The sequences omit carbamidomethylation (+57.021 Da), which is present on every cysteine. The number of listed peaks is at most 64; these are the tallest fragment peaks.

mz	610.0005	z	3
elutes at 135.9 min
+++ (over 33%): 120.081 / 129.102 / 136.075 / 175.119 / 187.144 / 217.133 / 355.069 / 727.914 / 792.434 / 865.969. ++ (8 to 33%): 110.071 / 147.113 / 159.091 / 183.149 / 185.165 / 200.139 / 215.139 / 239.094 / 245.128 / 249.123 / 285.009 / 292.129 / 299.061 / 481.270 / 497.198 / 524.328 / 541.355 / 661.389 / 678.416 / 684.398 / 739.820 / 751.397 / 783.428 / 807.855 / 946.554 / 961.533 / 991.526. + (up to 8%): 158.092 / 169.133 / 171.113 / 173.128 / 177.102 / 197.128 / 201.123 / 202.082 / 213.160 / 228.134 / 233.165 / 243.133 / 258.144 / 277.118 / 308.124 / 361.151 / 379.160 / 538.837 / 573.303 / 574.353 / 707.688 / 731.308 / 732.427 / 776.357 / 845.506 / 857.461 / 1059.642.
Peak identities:
110.071	immonium H
120.081	immonium F
136.075	immonium Y
158.092	y1-NH3+
175.119	y1+
187.144	int. IT-CO
197.128	int. IT-H2O
215.139	int. IT
217.133	a2+
245.128	b2+
249.123	int. FE-CO
277.118	int. FE
292.129	int. GYA
308.124	int. SGY
379.160	int. SGYA
524.328	y4-NH3+
538.837	y9++
541.355	y4+
574.353	y10++
661.389	y5-NH3+
678.416	y5+
684.398	y12++
727.914	y13++
732.427	y6-NH3+
783.428	y14-H2O++
792.434	y14++
845.506	y7-NH3+
857.461	y15-NH3++
865.969	y15++
946.554	y8-NH3+
1059.642	y9-NH3+
Potential peptides:
1) PFESGYAITLAHPLRR (0.99)
Mods: none
Molecular formula: C84H130N24O22
Calculated monoisotopic mass: 1826.9792 Da
Bond coverage: 9 of 15
Cleavage: one end was not made by the enzyme

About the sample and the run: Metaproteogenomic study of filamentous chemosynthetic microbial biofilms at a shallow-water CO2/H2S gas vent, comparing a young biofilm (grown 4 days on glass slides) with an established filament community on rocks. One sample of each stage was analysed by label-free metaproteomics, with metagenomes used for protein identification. Experimental condition: organism: microbial mat metagenome (Epsilon- and Gammaproteobacteria); material: filamentous microbial biofilm; setting: shallow-water marine gas vent, about 3 m depth; extract: total protein, Laemmli buffer and urea, in-gel trypsin digest; method: label-free nanoLC-MS/MS, C18, Q Exactive HF, data-dependent acquisition. Digestion of the proteins employed trypsin.